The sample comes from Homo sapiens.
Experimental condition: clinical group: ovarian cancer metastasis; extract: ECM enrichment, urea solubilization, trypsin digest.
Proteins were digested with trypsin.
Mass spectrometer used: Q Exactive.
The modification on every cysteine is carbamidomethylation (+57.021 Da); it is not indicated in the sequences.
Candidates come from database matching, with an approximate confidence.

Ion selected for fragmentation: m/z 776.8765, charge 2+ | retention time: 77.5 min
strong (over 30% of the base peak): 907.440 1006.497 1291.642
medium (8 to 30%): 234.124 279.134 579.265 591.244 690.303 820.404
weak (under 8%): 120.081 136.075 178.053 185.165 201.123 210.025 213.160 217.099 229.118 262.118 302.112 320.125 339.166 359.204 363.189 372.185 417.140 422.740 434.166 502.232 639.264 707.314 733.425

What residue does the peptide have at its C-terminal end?
Lysine, symbol K.

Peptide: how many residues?
14 residues long.

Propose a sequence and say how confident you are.
NFGDLVSIQSESEK, almost certain, 99%

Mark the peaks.
363.189 y3, 579.265 y5, 707.314 y6, 820.404 y7, 907.440 y8, 1006.497 y9, 1291.642 y12, 262.118 b2, 434.166 b4, 690.303 y6-NH3, 302.112 b3-NH3, 417.140 b4-NH3, 234.124 a2, 185.165 LV-CO internal, 201.123 SI internal, 213.160 LV internal, 229.118 DL internal, 320.125 FGD internal, 120.081 imm F

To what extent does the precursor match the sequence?
Calc. m/z 776.8781, error -2.1 ppm.